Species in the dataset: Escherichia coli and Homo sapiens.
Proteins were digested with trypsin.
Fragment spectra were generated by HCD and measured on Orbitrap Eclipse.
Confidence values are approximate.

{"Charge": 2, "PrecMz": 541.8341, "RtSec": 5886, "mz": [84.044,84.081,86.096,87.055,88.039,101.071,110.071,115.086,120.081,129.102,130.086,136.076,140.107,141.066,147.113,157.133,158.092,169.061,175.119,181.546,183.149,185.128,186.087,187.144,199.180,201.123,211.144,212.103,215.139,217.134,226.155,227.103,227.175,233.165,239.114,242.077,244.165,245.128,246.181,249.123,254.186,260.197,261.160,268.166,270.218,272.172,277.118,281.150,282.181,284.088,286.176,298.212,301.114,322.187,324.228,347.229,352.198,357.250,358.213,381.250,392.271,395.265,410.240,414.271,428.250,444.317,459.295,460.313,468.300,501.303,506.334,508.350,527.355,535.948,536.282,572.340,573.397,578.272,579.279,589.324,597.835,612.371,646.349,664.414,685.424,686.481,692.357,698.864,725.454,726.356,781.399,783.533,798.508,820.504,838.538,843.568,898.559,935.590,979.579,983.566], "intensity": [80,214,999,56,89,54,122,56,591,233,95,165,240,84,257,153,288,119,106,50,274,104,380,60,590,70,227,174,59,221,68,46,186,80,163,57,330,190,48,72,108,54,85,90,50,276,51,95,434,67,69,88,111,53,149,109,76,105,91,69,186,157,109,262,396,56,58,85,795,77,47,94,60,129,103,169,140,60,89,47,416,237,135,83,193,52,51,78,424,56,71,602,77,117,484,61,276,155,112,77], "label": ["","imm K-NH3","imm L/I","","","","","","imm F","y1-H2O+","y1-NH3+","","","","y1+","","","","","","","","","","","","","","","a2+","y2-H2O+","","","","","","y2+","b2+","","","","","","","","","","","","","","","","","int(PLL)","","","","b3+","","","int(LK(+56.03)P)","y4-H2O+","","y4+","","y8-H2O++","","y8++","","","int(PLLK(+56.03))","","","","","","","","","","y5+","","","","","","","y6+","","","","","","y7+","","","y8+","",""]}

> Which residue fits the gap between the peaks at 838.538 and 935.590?
The gap amounts to 97.052; the matching residue is proline (P) at residue mass 97.053.

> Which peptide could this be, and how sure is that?
FPLLK(+56.03)PSPK
Estimated probability: 90%